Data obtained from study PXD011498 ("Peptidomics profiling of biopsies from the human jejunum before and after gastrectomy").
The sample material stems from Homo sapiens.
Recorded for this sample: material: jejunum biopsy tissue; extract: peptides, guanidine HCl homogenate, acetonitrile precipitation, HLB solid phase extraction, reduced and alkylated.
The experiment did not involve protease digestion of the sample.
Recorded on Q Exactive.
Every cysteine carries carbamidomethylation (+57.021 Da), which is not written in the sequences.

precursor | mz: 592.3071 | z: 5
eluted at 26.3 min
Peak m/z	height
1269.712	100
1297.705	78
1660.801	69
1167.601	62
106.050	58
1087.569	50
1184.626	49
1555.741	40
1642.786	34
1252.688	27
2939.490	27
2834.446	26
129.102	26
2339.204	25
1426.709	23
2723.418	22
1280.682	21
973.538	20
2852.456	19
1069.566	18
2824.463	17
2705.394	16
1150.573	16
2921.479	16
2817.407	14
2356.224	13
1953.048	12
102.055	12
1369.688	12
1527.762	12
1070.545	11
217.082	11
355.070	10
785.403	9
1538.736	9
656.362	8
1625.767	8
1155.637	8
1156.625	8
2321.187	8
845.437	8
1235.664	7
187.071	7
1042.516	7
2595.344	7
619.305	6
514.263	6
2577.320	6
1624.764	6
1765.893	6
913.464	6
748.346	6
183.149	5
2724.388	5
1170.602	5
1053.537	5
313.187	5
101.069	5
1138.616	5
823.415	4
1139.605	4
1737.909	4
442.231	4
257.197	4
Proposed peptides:
1. EDLGKIM[+15.9949]DHVKKEKREKEQQEEKS - 55%
2. QANRSSRWPRESLSRSRQRRPMES - 15%
3. none of these - 30%
The fragments do not clearly separate these candidates.
Peaks accounted for, assuming the first:
a(1): 102.055
y(1): 106.050
a(2): 217.082
b(6): 656.362
y(6): 748.346
y(17)-NH3++: 1069.566
b(23)++: 1426.709
b(16): 1953.048
b(19)-NH3: 2321.187
b(21)-H2O: 2577.320
b(21): 2595.344
b(22): 2724.388
a(23): 2824.463
b(23)-H2O: 2834.446
b(23): 2852.456